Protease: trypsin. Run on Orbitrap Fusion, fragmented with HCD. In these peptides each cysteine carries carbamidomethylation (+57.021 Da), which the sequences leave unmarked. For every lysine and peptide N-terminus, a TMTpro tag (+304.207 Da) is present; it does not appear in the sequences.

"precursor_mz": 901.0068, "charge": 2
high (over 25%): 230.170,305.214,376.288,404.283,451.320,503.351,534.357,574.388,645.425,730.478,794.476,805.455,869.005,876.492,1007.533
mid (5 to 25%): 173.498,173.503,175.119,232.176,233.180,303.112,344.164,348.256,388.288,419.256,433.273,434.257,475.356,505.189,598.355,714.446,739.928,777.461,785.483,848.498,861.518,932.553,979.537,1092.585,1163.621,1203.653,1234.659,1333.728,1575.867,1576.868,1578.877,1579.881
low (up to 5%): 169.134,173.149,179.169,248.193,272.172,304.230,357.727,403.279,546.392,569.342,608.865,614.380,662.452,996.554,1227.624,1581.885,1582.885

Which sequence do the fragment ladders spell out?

Charge 2+ and m/z 901.0068 put the neutral mass of the precursor at 1799.999 Da.

y ions in order from the C-terminus, measured from water plus a proton (19.018):
y1 451.320: +432.302 = K(+304.21)
y2 598.355: +147.035 = M(+15.99)
y4 794.476: +196.121 = possibly P + V
y6 996.554: +202.078 = possibly A + M, or D + S, or T + T
y8 1227.624: +231.070 = possibly A + C(+57.02)
Whole peptide (MH+) minus the last y ion: 573.38 = possibly L/I + R, after taking off the terminal +304.21

For the b series, read from the N-terminus and start from a proton (1.007):
b1 404.283: +403.276 = V with the terminal +304.21
b2 503.351: +99.068 = V
b3 574.388: +71.037 = A
b4 645.425: +71.037 = A
b5 805.455: +160.030 = C(+57.02)
b6 876.492: +71.037 = A
b7 1007.533: +131.041 = M
b9 1203.653: +196.120 = possibly P + V
From the end of the b ladder to the whole peptide (MH+, less water): 579.34 = possibly K(+304.21) + M(+15.99)

Together the steps give VVAACAM<196.120>M[Oxidation]K, with each open stretch written as its mass.

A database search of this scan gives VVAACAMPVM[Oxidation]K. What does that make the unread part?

- PV: calculated 196.121, observed 196.120
Calculated mass 1799.996 Da; observed 1799.999 Da.

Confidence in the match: 0.99
Annotated peaks: 303.11 = internal AAC; 305.21 = tag ion; 344.16 = internal PVM[Oxidation]; 376.29 = a1; 404.28 = b1; 451.32 = y1; 475.36 = a2; 503.35 = b2; 534.36 = y2-CH4SO; 546.39 = a3; 574.39 = b3; 598.36 = y2; 645.43 = b4; 730.48 = y4-CH4SO; 777.46 = a5; 794.48 = y4; 805.46 = b5; 848.50 = a6; 861.52 = y5-CH4SO; 869.01 = p-CH4SO++; 876.49 = b6; 932.55 = y6-CH4SO; 979.54 = a7; 996.55 = y6; 1007.53 = b7; 1092.59 = y7-CH4SO; 1163.62 = y8-CH4SO; 1203.65 = b9; 1227.62 = y8; 1234.66 = y9-CH4SO; 1333.73 = y10-CH4SO